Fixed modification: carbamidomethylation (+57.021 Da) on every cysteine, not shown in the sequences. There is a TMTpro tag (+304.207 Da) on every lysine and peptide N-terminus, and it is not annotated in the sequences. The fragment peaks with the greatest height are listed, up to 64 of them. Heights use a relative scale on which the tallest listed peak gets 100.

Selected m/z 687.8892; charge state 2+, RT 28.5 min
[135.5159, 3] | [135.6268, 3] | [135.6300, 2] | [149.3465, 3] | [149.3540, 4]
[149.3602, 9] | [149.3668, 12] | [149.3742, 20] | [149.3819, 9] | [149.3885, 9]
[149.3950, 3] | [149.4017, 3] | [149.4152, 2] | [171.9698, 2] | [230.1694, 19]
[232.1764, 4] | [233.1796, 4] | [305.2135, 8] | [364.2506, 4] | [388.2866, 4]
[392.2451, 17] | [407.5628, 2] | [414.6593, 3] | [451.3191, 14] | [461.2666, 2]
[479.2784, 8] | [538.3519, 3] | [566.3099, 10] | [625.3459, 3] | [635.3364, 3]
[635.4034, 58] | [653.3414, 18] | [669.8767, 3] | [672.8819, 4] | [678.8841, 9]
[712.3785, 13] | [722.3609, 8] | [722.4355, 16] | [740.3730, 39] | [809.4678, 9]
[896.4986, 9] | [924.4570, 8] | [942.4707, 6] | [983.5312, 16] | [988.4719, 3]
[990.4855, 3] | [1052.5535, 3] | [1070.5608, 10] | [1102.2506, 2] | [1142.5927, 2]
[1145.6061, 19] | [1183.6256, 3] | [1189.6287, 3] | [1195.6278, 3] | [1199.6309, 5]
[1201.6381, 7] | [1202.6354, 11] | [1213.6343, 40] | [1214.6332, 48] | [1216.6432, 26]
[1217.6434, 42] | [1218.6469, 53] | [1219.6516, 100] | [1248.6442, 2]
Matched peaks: y1 at 451.32; y2 at 538.35; y3 at 635.40; y4 at 722.44; y5 at 809.47; y6 at 896.50; y7 at 983.53; b1 at 392.25; b2 at 479.28; b3 at 566.31; b4 at 653.34; b5 at 740.37; b7 at 924.46; b2-H2O at 461.27; b4-H2O at 635.34; b5-H2O at 722.36; a1 at 364.25; a4 at 625.35; a5 at 712.38; precursor-H2O++ at 678.88; intact tag at 305.21
Call: SSSSSPSK (confidence 0.99)
Mods: only the fixed ones | Calculated monoisotopic mass: 1373.7648 Da | Precursor mass error: -0.7 ppm | Bonds covered: 7 of 7 | Stretches of unproven order: none

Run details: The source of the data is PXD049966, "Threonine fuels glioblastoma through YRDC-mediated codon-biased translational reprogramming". The sample was prepared from Homo sapiens. Digestion enzyme: trypsin. MS instrument: Orbitrap Fusion Lumos | fragmentation: HCD.